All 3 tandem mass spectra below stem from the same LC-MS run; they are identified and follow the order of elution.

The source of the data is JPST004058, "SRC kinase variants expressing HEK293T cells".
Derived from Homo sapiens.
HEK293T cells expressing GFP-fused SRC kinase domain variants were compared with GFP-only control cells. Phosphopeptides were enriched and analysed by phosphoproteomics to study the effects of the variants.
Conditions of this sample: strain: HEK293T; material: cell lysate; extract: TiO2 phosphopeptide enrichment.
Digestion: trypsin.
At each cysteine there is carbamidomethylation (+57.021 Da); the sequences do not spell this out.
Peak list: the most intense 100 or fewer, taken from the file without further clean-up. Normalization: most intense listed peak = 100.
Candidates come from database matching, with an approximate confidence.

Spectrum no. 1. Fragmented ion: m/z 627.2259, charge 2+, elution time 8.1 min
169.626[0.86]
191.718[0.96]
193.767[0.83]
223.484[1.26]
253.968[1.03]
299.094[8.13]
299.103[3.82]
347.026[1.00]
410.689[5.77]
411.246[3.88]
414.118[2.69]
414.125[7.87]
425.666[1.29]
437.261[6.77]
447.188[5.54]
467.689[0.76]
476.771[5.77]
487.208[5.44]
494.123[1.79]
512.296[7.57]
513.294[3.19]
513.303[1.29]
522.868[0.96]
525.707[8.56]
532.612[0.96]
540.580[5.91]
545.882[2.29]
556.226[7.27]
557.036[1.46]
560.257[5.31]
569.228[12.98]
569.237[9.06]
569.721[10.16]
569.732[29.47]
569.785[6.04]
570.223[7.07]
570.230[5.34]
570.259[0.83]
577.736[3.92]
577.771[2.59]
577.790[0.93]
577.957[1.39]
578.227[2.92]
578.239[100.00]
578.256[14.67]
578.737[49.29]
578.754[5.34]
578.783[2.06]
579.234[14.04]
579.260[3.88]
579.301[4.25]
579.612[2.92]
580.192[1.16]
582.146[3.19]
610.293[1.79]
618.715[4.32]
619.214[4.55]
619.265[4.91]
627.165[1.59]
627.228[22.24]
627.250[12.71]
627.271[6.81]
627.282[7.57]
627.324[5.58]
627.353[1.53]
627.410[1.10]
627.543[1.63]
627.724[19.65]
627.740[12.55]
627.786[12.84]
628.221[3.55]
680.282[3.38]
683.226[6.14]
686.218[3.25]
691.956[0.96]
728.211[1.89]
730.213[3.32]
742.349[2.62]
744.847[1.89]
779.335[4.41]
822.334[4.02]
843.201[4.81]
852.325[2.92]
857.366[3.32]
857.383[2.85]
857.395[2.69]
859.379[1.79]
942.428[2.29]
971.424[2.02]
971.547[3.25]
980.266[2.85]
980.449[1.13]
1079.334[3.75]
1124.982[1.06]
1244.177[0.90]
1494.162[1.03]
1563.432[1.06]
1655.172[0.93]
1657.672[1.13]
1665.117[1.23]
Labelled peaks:
411.246: y3
512.296: y4
742.349: y6
857.383: y7
971.424: y8
843.201: b7
980.266: b8
1079.334: b9
610.293: y5-NH3
299.103: b3-H3PO4
414.125: b4-H3PO4
578.239: p-H3PO4++
618.715: p-NH3++
627.228: p++
513.303: y4 isotope
578.737: p-H3PO4++ isotope
579.234: p-H3PO4++ 2nd isotope
619.214: p-NH3++ isotope
Candidates, best first: {"S(ph)DNDDDTHVR": "90%"}
Matched intensity: 40% | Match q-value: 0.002

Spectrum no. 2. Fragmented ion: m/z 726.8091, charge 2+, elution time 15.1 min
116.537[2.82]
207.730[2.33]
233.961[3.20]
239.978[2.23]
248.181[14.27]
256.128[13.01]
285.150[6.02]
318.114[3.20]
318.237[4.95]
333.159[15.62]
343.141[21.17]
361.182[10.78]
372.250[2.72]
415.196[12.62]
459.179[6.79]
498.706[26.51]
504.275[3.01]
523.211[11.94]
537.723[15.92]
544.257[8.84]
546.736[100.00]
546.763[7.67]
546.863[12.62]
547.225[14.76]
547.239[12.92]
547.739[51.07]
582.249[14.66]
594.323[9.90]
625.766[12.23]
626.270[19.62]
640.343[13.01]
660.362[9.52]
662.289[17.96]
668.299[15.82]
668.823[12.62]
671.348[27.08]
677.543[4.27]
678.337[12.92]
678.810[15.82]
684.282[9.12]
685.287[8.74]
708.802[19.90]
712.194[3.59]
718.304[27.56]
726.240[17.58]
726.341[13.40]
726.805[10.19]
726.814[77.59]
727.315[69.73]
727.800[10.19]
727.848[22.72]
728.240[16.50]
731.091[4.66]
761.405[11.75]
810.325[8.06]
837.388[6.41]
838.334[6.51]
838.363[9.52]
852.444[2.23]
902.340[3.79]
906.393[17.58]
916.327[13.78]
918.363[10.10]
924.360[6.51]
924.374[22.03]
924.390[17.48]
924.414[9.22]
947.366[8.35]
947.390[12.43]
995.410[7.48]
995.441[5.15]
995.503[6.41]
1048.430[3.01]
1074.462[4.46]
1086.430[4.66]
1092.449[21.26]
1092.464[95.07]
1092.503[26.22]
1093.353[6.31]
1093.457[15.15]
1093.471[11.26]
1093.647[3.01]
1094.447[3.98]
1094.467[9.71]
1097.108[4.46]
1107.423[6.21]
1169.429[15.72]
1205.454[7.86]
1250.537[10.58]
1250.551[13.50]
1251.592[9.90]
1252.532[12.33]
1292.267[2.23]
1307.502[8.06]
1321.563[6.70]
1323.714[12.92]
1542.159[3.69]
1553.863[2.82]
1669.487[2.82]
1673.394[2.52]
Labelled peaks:
924.374: y8
995.410: y9
1092.464: y10
546.736: y10++
582.249: y11++
1250.537: y12
625.766: y12++
1321.563: y13
916.327: b9
1205.454: b12
1074.462: y10-H2O
537.723: y10-H2O++
343.141: b4-H2O
718.304: p-NH3++
726.805: p++
256.128: SAP internal
Candidates, best first: {"MASAPASY(ph)GSTTTK": "99%"}
Matched intensity: 27%

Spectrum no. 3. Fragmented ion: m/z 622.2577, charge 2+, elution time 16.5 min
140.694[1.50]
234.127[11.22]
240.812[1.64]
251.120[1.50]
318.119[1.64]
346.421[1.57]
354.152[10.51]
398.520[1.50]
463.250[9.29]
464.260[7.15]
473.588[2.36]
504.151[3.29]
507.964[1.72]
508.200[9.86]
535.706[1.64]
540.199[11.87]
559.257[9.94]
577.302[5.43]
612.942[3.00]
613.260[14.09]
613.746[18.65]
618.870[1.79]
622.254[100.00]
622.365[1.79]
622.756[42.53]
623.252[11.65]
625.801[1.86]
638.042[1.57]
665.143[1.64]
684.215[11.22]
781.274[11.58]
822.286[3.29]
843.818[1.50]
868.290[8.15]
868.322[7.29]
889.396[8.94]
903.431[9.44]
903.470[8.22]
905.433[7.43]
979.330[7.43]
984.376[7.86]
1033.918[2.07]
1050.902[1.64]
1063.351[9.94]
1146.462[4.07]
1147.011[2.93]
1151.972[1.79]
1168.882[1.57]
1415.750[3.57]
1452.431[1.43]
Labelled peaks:
463.250: y4
577.302: y5
903.431: y7
1146.462: y8
504.151: b3
781.274: b5
868.290: b6
979.330: b7-NH3
613.260: p-H2O++
613.746: p-NH3++
684.215: Y(ph)YYN internal
Candidates, best first: {"PY(ph)YYNSQTK": "99%"}
Matched intensity: 25% | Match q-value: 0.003